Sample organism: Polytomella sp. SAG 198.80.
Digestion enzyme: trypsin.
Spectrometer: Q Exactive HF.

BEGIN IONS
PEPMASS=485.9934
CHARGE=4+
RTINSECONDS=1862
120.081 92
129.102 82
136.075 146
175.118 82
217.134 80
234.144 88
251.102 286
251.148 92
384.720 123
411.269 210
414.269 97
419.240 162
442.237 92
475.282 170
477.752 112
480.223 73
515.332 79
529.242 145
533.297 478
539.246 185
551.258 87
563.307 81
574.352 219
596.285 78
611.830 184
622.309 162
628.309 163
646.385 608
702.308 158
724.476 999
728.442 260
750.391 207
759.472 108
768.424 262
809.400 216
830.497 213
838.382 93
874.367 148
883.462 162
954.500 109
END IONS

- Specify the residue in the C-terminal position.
  Lysine (K)

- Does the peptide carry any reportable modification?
  Yes, specifically deamidation on N10.

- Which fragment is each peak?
  129.102 y1-H2O | 136.075 imm(Y) | 234.144 y2 | 251.102 a2 | 384.720 y8^2 | 442.237 y9^2 | 475.282 y5 | 477.752 y10^2 | 529.242 b4 | 574.352 y6 | 628.309 b5 | 768.424 y8 | 874.367 b7 | 883.462 y9 | 954.500 y10

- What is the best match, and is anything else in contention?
  DYIHVMDLAN[Deamidated]GHVAAVSK
Certainty: very strong, 99%
Runners-up: nothing close